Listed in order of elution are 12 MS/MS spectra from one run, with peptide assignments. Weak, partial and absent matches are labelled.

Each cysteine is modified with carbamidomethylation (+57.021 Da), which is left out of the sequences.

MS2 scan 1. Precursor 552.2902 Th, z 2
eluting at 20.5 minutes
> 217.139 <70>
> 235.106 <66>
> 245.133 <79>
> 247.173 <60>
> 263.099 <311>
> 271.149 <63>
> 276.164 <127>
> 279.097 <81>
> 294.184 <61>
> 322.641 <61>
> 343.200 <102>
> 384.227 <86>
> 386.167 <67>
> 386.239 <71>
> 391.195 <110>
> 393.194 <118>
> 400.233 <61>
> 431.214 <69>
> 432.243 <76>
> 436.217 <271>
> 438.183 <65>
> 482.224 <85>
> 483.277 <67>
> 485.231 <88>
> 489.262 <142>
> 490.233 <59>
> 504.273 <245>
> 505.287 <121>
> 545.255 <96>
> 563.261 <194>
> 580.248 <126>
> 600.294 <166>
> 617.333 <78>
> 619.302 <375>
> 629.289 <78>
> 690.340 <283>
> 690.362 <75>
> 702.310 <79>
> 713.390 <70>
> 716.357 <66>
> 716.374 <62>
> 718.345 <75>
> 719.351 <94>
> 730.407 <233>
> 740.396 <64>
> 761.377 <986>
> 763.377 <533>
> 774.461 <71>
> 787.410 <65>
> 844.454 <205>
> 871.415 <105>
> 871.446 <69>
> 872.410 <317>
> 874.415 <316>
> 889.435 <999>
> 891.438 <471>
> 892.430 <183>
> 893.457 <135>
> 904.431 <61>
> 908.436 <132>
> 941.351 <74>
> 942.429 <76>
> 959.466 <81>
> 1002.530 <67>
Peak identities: 276.164 [y2], 391.195 [y3], 504.273 [y4], 619.302 [y5], 690.340 [y6], 761.377 [y7], 889.435 [y8], 1002.530 [y9], 343.200 [b3], 600.294 [b6], 713.390 [b7], 871.415 [y8-H2O], 872.410 [y8-NH3], 436.217 [y8-H2O++], 386.167 [int. QAAD]
Top candidate: TIQAADIDTR
Probability correct: 99%
Alternatives: none close
PTMs: none; Precursor mass error: +3.6 ppm; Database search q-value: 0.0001; Peptide ends: one end was not made by the enzyme; Residues whose order the peaks leave open: T9-R10

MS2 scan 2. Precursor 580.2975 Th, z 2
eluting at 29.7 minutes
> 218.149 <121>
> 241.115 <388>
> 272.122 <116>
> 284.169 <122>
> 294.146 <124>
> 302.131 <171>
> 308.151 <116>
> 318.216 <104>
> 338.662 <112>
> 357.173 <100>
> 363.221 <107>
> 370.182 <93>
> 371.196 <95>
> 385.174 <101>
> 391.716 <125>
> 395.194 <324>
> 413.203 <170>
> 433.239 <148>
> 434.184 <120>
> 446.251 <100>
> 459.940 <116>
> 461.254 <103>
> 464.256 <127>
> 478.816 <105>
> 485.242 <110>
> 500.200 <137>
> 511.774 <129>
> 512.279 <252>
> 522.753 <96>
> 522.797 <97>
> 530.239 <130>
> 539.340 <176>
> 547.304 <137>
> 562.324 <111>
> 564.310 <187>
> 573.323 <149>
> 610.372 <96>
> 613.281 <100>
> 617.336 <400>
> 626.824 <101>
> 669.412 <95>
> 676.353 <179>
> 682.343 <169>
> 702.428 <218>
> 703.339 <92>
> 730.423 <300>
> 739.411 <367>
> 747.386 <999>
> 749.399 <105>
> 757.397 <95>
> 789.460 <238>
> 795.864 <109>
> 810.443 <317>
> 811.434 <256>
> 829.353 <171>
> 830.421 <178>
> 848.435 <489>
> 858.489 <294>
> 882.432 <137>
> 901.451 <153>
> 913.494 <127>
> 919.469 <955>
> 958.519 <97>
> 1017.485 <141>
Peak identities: 218.149 [y2], 547.304 [y5], 676.353 [y6], 747.386 [y7], 848.435 [y8], 919.469 [y9], 241.115 [b2], 413.203 [b4], 613.281 [b6], 829.353 [b8], 830.421 [y8-H2O], 901.451 [y9-H2O], 1017.485 [y10-NH3], 294.146 [b3-H2O], 395.194 [b4-H2O], 302.131 [int. TAE]
Top candidate: [+26.0157]-VDATAETDLAK
Probability correct: 85%
Alternatives: none close
PTMs: an acetaldehyde adduct on the N-terminus; Precursor mass error: +3.1 ppm; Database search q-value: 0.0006; Residues whose order the peaks leave open: V1-D2, T7-D8, A10-K11

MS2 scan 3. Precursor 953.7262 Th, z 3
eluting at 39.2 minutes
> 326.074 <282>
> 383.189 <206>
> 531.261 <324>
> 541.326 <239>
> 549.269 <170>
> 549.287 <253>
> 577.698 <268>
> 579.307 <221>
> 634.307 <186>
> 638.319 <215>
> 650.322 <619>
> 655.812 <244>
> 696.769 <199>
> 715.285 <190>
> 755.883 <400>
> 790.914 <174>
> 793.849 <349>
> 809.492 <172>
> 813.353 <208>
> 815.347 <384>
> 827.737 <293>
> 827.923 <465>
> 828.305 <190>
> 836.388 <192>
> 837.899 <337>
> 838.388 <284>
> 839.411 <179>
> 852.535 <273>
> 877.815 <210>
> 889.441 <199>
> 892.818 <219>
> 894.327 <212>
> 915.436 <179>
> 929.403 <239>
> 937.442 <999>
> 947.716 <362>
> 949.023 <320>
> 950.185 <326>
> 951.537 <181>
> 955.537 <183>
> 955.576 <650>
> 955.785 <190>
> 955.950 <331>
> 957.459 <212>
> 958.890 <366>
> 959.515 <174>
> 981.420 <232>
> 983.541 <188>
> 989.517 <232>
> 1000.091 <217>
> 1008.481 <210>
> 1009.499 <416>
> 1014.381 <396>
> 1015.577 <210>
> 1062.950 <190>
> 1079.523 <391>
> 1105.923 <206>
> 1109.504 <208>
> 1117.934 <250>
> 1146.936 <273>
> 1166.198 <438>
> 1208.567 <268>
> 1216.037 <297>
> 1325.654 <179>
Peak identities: 549.287 [y4], 650.322 [y5], 836.388 [y6], 937.442 [y7], 1008.481 [y8], 1079.523 [y9], 1208.567 [y10], 815.347 [y13++], 813.353 [b8], 531.261 [y4-H2O], 1146.936 [b20-H2O++], 947.716 [p-H2O+++]
Top candidate: VGHTVGM[+15.9949]DCQECTCEAATWTLTCR
Probability correct: 85%
Alternatives: none close
PTMs: oxidation on M7; Precursor mass error: +0.6 ppm; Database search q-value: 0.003; Residues whose order the peaks leave open: V1-D8, C9-E11, C12-C14, L21-R24

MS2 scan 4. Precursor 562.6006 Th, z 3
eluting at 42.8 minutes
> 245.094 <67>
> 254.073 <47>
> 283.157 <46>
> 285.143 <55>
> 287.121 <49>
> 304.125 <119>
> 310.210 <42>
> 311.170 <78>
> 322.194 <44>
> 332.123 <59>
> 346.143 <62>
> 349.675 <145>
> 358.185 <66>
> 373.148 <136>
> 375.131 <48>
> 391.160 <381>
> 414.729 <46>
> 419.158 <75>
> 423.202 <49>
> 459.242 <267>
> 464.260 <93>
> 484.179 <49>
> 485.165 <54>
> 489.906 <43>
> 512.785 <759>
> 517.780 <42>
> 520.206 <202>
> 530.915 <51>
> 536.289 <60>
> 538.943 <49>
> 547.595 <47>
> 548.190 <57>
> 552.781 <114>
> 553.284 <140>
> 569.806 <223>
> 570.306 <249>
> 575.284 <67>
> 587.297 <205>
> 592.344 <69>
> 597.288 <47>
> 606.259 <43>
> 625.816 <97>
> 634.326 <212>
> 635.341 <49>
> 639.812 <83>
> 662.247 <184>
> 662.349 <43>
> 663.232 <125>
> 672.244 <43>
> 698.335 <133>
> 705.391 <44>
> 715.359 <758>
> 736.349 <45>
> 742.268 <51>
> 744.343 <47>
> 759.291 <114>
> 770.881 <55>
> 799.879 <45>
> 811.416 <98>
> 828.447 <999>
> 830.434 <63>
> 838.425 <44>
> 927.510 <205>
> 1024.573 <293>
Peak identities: 322.194 [y2], 459.242 [y3], 587.297 [y4], 715.359 [y5], 358.185 [y5++], 828.447 [y6], 414.729 [y6++], 927.510 [y7], 464.260 [y7++], 1024.573 [y8], 512.785 [y8++], 569.806 [y9++], 634.326 [y10++], 799.879 [y13++], 419.158 [b4], 548.190 [b5], 662.247 [b6], 759.291 [b7], 698.335 [y5-NH3], 349.675 [y5-NH3++], 811.416 [y6-NH3], 625.816 [y10-NH3++], 254.073 [b3-H2O], 742.268 [b7-NH3], 391.160 [a4], 310.210 [int. PVL], 311.170 [int. NPV], 332.123 [int. D[-18.0106]SF], 570.306 [y9++ M+1]
Top candidate: SD[-18.0106]SFENPVLQQHFR
Probability correct: 40%
Alternatives: SDS[-18.0106]FENPVLQQHFR [35%]; S[-18.0106]DSFENPVLQQHFR [15%]
Too few site-determining ions to place the modification firmly.

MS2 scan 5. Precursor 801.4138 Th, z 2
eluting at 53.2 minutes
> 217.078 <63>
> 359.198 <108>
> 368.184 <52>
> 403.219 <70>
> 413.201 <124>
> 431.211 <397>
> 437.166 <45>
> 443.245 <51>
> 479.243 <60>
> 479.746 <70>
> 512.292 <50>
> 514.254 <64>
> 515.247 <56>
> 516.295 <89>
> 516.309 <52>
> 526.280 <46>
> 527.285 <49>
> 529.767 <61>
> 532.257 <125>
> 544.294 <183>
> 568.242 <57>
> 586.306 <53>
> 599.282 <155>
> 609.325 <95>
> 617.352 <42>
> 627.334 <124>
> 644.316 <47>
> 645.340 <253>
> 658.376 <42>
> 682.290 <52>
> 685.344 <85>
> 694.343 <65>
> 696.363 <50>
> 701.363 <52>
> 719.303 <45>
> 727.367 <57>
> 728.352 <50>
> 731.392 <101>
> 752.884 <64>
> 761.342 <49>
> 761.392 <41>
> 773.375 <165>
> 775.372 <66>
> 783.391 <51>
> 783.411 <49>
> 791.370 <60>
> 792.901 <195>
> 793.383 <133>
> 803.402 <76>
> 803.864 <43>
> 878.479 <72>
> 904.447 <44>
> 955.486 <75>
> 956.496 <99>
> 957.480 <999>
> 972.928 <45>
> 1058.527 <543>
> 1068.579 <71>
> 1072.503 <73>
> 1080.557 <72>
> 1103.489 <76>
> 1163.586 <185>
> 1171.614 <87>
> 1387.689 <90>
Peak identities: 359.198 [y3], 731.392 [y6], 957.480 [y8], 479.243 [y8++], 1058.527 [y9], 529.767 [y9++], 1171.614 [y10], 586.306 [y10++], 1387.689 [y12], 694.343 [y12++], 431.211 [b4], 544.294 [b5], 645.340 [b6], 685.344 [y12-H2O++], 413.201 [b4-H2O], 526.280 [b5-H2O], 627.334 [b6-H2O], 403.219 [a4], 617.352 [a6], 792.901 [p-NH3++], 599.282 [int. PECLV], 479.746 [y8++ M+1]
Top candidate: ITTDITPECLVSPR
Probability correct: 90%
Alternatives: none close
PTMs: only the fixed ones; Precursor mass error: -0.0 ppm; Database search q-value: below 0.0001; Peptide ends: one end was not made by the enzyme; Residues whose order the peaks leave open: I1-T2, T3-D4, P7-E8, C9-V11, S12-R14

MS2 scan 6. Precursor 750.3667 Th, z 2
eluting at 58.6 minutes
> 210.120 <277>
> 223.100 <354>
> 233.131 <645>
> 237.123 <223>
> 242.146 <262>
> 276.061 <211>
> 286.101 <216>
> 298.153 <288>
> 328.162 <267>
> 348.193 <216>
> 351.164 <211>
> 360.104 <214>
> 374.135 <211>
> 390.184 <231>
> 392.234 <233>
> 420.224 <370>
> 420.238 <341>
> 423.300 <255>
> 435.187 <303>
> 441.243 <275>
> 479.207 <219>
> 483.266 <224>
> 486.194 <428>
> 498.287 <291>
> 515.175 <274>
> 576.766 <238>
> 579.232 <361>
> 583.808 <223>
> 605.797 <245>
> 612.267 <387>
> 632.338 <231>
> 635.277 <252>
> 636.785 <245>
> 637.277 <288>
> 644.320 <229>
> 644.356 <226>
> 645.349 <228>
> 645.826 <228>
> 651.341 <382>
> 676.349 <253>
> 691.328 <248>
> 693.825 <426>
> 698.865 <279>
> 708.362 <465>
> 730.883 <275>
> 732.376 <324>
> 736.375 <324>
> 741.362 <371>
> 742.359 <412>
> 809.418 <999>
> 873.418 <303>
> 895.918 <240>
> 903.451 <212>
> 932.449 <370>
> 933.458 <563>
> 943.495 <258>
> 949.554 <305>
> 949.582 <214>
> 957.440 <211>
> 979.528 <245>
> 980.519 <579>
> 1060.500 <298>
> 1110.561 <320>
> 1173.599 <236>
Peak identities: 651.341 [y6], 708.362 [y7], 809.418 [y8], 979.528 [y10], 1110.561 [y11], 691.328 [b6], 635.277 [b12++], 233.131 [a2], 741.362 [p-H2O++]
Top candidate: M[+15.9949]LEMGITGPEGHVL
Probability correct: 50%
Alternatives: MLEM[+15.9949]GITGPEGHVL [20%]
Too few site-determining ions to place the modification firmly.

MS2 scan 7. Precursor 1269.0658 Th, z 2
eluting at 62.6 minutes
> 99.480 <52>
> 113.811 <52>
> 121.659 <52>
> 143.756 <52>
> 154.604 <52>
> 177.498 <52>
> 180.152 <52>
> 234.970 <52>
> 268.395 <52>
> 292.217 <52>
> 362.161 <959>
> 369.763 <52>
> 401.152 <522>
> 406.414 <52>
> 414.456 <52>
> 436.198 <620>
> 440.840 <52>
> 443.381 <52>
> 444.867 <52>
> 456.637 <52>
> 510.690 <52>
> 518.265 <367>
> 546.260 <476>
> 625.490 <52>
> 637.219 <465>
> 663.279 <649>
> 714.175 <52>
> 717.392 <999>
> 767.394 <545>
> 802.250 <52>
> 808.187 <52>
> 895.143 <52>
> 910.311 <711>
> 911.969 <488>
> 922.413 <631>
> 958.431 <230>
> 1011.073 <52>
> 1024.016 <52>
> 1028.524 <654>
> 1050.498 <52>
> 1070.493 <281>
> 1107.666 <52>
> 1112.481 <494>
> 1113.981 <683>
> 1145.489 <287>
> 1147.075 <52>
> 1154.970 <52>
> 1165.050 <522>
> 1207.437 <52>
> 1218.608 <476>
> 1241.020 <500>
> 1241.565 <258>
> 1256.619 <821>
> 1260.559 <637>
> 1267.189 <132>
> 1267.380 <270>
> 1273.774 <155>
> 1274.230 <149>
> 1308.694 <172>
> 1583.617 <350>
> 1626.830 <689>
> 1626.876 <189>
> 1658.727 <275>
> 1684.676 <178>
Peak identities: 717.392 [y6], 1626.830 [y14], 401.152 [b4], 910.311 [b8], 1583.617 [b14]
Top candidate: MPDGCYADGTWELSVHVTDLNR picked at isotope +1
Probability correct: 25%
Alternatives: none close

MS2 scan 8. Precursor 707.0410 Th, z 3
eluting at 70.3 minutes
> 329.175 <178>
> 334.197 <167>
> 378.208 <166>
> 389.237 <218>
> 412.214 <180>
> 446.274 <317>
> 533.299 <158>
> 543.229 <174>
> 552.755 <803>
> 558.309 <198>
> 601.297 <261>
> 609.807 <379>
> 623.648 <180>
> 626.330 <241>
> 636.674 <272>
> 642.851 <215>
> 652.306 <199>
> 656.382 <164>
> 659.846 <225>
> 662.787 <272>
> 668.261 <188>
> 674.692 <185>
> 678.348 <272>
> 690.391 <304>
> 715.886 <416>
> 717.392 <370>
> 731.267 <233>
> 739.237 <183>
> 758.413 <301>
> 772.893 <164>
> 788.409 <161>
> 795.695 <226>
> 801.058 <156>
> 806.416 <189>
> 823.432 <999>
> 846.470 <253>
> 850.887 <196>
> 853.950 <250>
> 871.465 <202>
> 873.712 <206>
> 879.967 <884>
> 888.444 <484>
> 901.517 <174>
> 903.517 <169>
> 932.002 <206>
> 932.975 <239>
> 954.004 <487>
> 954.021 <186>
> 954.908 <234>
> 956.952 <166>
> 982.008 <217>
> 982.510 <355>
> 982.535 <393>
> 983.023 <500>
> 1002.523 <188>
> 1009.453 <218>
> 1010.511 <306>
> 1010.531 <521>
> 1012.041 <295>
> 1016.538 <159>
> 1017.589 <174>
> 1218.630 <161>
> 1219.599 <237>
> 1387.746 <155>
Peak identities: 888.444 [y7], 1016.538 [y8], 1218.630 [y10], 609.807 [y10++], 715.886 [y12++], 823.432 [y14++], 879.967 [y15++], 982.008 [y17++], 1010.531 [y18++], 901.517 [b9], 601.297 [y10-NH3++], 871.465 [y15-NH3++], 982.510 [y17++ M+1]
Top candidate: VGGFLSQLVSDKPLTECIR
Probability correct: 85%
Alternatives: none close
PTMs: only the fixed ones; Precursor mass error: -6.2 ppm; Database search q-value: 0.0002; Peptide ends: one end was not made by the enzyme; Residues whose order the peaks leave open: G3-F4, S6-Q7, L8-V9, S10-D11, P13-R19

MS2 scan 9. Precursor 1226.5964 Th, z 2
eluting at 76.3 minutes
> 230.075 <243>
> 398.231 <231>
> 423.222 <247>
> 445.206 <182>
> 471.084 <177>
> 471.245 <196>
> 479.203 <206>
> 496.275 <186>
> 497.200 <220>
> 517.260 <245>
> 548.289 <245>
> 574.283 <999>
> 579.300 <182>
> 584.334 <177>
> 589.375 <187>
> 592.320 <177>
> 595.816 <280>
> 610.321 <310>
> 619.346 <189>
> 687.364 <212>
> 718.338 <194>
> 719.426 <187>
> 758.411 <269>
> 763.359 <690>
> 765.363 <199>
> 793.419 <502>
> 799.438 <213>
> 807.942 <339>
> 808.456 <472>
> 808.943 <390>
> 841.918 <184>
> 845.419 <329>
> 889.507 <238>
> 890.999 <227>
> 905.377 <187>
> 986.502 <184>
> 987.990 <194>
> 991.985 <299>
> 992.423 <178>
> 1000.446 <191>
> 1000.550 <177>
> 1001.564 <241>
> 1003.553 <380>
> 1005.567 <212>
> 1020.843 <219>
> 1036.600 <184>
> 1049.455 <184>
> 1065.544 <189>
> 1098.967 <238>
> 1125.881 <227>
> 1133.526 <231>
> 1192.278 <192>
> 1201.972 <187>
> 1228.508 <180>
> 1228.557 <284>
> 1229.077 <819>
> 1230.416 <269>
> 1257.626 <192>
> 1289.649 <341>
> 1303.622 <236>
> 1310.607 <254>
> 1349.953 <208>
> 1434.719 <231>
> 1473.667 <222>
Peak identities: 517.260 [y5], 574.283 [y6], 687.364 [y7], 758.411 [y8], 986.502 [y10], 1434.719 [y14], 845.419 [y17++], 763.359 [b7], 1133.526 [b11], 1303.622 [b13]
Top candidate: YLDSLGNPSAN[+0.9840]GLYDLALGPADSK
Probability correct: 85%
Alternatives: none close
PTMs: deamidation on N11; Precursor mass error: -0.9 ppm; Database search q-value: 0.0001; Residues whose order the peaks leave open: Y1-N7, P8-A10, G12-L13, D15-L16, P20-K24

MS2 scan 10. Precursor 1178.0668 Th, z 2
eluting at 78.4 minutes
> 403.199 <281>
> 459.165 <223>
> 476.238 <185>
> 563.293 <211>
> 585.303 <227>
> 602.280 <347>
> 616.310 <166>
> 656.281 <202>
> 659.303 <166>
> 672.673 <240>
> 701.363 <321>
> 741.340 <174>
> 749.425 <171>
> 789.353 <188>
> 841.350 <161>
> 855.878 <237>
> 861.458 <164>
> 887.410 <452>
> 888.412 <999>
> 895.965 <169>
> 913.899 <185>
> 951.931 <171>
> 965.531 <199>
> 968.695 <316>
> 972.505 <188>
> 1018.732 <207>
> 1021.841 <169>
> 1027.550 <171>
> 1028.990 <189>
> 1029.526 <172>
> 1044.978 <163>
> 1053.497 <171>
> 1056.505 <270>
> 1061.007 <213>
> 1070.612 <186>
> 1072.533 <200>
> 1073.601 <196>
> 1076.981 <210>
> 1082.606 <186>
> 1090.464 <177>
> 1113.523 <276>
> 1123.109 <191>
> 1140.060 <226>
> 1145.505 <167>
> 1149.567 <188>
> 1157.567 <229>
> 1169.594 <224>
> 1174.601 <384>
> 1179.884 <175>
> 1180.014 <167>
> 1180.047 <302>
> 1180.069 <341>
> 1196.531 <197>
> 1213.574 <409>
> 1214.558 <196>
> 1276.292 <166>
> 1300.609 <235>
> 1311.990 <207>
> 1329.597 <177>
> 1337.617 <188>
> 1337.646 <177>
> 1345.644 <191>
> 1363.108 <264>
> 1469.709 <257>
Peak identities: 1027.550 [y10], 1300.609 [y13], 602.280 [b6], 887.410 [b9], 1213.574 [b13], 741.340 [b8-NH3], 1196.531 [b13-NH3]
Top candidate: LSQSGEVGEPAGTDPGLDDLDVAL
Probability correct: 60%
Alternatives: none close

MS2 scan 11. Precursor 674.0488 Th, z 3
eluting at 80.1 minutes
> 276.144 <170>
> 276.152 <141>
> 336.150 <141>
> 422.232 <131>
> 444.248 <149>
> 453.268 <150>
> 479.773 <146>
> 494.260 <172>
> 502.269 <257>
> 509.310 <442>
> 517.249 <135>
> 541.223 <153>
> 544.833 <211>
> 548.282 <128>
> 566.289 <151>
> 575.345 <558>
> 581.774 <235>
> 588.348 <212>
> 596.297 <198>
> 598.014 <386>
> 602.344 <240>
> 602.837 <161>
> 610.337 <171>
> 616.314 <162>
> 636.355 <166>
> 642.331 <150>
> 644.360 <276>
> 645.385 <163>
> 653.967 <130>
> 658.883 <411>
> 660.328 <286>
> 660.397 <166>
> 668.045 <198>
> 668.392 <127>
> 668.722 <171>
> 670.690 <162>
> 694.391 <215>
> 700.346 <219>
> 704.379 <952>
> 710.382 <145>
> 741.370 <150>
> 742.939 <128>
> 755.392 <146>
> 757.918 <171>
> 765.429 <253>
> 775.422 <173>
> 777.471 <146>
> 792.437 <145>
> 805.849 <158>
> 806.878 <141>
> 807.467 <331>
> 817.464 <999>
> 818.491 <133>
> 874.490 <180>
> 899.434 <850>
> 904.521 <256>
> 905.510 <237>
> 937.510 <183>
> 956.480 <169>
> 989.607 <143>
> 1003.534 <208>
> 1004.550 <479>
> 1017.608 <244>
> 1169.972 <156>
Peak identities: 276.152 [y2], 575.345 [y5], 704.379 [y6], 817.464 [y7], 1003.534 [y8], 502.269 [y8++], 777.471 [y13++], 598.014 [y15+++], 636.355 [y16+++], 566.289 [b5], 694.391 [b6], 904.521 [b8], 1017.608 [b9], 509.310 [b9++], 602.344 [b10++], 658.883 [b11++], 937.510 [b16++], 548.282 [b5-H2O], 444.248 [b8-NH3++], 757.918 [b13-H2O++], 807.467 [b14-H2O++], 989.607 [a9], 668.045 [p-H2O+++]
Top candidate: LN[+0.9840]THVKPLIWIESVIEK
Probability correct: 95%
Alternatives: none close
PTMs: deamidation on N2; Precursor mass error: -7.9 ppm; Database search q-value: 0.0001; Residues whose order the peaks leave open: T3-H4, P7-L8, S13-I15

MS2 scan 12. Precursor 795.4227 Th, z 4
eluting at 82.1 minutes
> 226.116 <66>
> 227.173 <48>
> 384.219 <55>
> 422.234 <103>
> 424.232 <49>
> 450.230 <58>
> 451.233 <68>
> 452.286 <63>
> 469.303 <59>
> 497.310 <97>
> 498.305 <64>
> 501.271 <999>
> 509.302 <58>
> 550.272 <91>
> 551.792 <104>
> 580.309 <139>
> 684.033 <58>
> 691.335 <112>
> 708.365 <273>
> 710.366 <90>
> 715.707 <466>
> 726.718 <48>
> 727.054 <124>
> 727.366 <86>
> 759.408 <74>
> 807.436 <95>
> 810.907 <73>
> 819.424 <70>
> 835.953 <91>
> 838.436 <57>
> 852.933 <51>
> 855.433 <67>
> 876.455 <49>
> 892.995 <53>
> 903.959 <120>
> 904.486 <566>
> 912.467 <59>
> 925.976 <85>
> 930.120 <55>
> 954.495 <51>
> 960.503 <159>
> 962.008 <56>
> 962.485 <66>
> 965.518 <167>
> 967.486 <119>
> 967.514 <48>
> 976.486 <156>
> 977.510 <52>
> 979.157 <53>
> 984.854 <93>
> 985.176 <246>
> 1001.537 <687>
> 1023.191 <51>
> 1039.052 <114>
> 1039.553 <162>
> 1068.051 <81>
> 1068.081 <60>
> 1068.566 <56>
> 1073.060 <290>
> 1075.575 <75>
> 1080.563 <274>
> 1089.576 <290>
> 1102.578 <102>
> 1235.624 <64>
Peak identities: 580.309 [y5], 708.365 [y6], 807.436 [y7], 904.486 [y8], 1001.537 [y9], 501.271 [y9++], 1102.578 [y10], 551.792 [y10++], 1235.624 [y21++], 984.854 [y26+++], 227.173 [b2], 497.310 [b5], 965.518 [b17++], 1039.052 [b18++], 1089.576 [b19++], 726.718 [b19+++], 691.335 [y6-NH3], 1080.563 [b19-H2O++], 384.219 [int. LGNV], 1039.553 [b18++ M+1]
Top candidate: LLGNVLVCVLAHHFGK[+42.0106]EFTPPVQAAYQK
Probability correct: 30%
Alternatives: none close

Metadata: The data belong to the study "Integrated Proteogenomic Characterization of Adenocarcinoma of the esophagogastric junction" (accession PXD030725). The material is from Homo sapiens. Sample conditions: material: esophagogastric junction tissue. Cleavage enzyme: trypsin. Run on autoflex.